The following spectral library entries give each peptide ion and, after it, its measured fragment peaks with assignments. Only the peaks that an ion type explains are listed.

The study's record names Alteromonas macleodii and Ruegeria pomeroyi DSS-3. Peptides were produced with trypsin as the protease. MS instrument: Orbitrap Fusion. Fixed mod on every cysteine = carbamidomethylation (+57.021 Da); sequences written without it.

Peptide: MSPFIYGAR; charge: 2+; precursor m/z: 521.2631
157.097 83 internal-SP-CO
158.092 62 y1-NH3
167.081 28 internal-SP-H2O
175.119 203 y1
185.092 50 internal-SP
191.085 300 a2
217.133 740 internal-PF-CO
219.080 129 b2
229.130 32 y2-NH3
233.165 65 internal-FI-CO
245.128 612 internal-PF
261.159 34 internal-FI
286.150 81 y3-NH3
298.122 34 b3-H2O
303.177 197 y3
332.160 65 internal-SPF
358.212 118 internal-PFI
412.226 249 y7 2+
449.214 113 y4-NH3
466.241 756 y4
562.299 30 y5-NH3
579.324 999 y5
726.392 796 y6
806.421 25 y7-NH3
823.445 625 y7
910.476 153 y8
Confidence: very strong, 99%

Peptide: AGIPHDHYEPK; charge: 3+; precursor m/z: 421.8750
226.155 247 y2-H2O
244.165 999 y2
350.145 121 internal-PHD
355.197 165 y3-H2O
412.161 106 internal-HYE-H2O
416.158 109 internal-DHY
430.172 115 internal-HYE
463.211 325 y7 2+
487.204 140 internal-PHDH
502.732 67 y8-H2O 2+
511.738 394 y8 2+
536.271 67 y4
545.198 179 internal-DHYE
673.330 125 y5
779.309 338 internal-PHDHYE
788.356 218 y6
925.417 94 y7
1022.470 61 y8
Confidence: very strong, 99%

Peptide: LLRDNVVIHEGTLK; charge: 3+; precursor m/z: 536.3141
260.196 108 y2
342.686 259 y6 2+
399.229 98 y7 2+
418.266 257 y4
425.174 96 internal-HEGT
498.303 93 b4
529.298 109 y5-H2O
530.817 144 b9 2+
547.308 371 y5
595.335 189 b10 2+
612.345 674 b5
623.848 164 b11 2+
665.365 290 b12-H2O 2+
683.418 572 a6
711.413 999 b6
782.487 306 a7
797.450 413 y7
810.482 708 b7
895.570 295 a8
923.566 548 b8
Confidence: very strong, 99%